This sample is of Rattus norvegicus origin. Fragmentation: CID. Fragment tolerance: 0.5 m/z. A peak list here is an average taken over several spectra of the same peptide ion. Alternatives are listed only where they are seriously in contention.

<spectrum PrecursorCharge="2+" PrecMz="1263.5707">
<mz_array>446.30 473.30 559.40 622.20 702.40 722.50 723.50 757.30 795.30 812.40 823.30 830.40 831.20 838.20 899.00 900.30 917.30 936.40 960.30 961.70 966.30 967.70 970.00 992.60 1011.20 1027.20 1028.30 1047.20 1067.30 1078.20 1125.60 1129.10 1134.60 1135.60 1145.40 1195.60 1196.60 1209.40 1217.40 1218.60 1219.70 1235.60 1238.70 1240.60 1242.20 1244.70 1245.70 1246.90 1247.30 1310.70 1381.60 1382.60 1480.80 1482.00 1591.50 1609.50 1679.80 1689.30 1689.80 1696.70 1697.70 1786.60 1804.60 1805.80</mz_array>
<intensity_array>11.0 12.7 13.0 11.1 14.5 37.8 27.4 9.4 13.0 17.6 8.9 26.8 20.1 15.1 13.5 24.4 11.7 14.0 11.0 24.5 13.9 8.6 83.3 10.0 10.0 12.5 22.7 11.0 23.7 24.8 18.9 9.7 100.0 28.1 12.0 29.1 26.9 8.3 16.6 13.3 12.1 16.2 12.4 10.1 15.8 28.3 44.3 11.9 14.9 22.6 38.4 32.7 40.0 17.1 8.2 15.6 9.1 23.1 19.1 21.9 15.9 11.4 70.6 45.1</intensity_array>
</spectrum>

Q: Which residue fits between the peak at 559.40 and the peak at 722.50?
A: The gap comes to 163.10. The residue that fits is tyrosine (Y), residue mass 163.06.

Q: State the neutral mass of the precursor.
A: The m/z less the proton mass (1.00728), all multiplied by 2, is 2525.127 Da.

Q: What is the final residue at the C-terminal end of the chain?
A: K (lysine).

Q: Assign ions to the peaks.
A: 446.30 -> y3, 559.40 -> y4, 722.50 -> y5, 966.30 -> y7, 1067.30 -> y8, 1195.60 -> y9, 1310.70 -> y10, 1381.60 -> y11, 1480.80 -> y12, 1696.70 -> y14, 970.00 -> y16^2, 1078.20 -> y18^2, 1134.60 -> y19^2, 473.30 -> b4, 702.40 -> b6, 830.40 -> b7, 917.30 -> b8, 1145.40 -> b10, 1689.80 -> b15, 1804.60 -> b16, 1679.80 -> y14-NH3, 812.40 -> b7-H2O, 900.30 -> b8-NH3, 1028.30 -> b9-H2O, 1786.60 -> b16-H2O, 1196.60 -> y9 13C, 1382.60 -> y11 13C, 1482.00 -> y12 13C, 1697.70 -> y14 13C

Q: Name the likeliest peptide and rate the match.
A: C(pyrocam)DITDNQSEVADKTEDYLWLK (99%)

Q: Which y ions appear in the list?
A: y3, y4, y5, y7, y8, y9, y10, y11, y12, y14, y16, y18 and y19.

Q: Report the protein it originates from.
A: Nuclear pore complex protein Nup93 (Nup93, Q66HC5), residues 397 to 417.

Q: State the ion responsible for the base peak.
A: The annotation at m/z 1134.60 is y19^2, which stands for the last 19 residues (ITDNQSEVADKTEDYLWLK), charge 2+.